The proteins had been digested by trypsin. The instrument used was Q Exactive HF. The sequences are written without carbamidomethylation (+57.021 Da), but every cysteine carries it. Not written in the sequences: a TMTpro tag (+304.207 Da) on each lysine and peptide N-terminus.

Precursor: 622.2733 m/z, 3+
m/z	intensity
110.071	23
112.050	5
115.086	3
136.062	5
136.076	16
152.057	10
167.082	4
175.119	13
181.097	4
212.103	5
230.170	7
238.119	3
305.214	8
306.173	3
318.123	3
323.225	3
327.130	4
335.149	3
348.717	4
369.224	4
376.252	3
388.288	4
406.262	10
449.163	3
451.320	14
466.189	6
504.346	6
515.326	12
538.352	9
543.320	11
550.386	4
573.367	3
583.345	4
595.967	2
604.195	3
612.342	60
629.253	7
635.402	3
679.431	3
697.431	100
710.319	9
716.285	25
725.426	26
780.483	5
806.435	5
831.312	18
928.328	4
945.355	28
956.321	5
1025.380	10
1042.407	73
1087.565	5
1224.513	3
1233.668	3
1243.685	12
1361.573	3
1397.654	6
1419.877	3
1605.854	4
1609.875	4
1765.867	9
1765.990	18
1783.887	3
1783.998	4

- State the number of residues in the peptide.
  12 residues long.

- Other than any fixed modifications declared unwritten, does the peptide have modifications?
  Yes (phosphorylation on S3).

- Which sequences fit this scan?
  THS[Phospho]LPNDSYMCR, probability 99%

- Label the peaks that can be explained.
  {"immonium H": 110.07, "immonium Y": 136.08, "y1": 175.12, "int. PN": 212.10, "intact tag": 305.21, "y2-NH3": 318.12, "int. PND": 327.13, "y2": 335.15, "b1": 406.26, "y3-NH3": 449.16, "y3": 466.19, "a2": 515.33, "b2": 543.32, "b3-H3PO4": 612.34, "y4": 629.25, "b3": 710.32, "y5": 716.29, "b4-H3PO4": 725.43, "y6": 831.31, "y7-NH3": 928.33, "y7": 945.36, "y8-NH3": 1025.38, "y8": 1042.41, "y10-H3PO4": 1224.51, "y11-H3PO4": 1361.57}

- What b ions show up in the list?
  b1, b2 and b3.

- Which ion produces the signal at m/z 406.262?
  That peak, m/z 406.262, is b1: the first residue (T), charge 1+.

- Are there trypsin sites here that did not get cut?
  There are none.